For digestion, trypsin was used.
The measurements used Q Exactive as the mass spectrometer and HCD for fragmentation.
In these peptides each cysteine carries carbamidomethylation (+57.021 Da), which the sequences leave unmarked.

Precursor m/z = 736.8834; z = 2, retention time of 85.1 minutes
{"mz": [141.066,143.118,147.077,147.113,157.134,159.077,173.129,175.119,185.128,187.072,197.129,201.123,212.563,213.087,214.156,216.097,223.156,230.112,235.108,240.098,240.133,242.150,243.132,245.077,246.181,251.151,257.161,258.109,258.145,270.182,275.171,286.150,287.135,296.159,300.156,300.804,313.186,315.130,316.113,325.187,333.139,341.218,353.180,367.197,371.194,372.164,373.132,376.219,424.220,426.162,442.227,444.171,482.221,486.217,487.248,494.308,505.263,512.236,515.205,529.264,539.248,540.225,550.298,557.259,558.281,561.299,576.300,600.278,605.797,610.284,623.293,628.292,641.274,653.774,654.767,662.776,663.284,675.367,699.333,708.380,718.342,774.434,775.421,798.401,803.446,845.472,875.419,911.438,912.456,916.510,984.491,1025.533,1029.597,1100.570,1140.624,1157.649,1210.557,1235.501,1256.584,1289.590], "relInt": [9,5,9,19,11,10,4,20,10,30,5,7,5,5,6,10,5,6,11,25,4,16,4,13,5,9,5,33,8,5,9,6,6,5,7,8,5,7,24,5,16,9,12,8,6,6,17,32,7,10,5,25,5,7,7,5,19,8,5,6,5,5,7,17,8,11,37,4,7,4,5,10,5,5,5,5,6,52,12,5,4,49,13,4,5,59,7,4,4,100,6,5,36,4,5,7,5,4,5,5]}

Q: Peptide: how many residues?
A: The peptide is 15 residues long.

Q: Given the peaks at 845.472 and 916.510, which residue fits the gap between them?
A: The step is 71.038; alanine (A) has residue mass 71.037 and matches it.

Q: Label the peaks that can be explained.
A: y(1) 147.11 | y(2) 246.18 | y(7) 774.43 | y(8) 845.47 | y(9) 916.51 | b(2) 187.07 | b(3) 258.11 | b(4) 373.13 | b(5) 486.22 | b(6) 557.26 | b(7) 628.29 | b(8) 699.33 | b(3)-H2O 240.10 | b(6)-H2O 539.25 | b(7)-H2O 610.28 | b(13)-NH3 1210.56 | a(2) 159.08 | a(3) 230.11 | a(6) 529.26 | int(ADL) 300.16 | int(LEQ-H2O) 353.18 | int(LEQ) 371.19

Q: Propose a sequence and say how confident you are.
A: ADADLAAATGLEQVK (very high)

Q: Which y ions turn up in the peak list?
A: y1, y2, y7, y8 and y9.

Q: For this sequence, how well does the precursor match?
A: Calculation gives m/z 736.8832, hence an error of +0.3 ppm.

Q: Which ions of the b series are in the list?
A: b2, b3, b4, b5, b6, b7 and b8.

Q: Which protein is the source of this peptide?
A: Protein CUSTOS (Custos, Q5I034), residues 220 to 234; it is shared, with other genes numbering 2.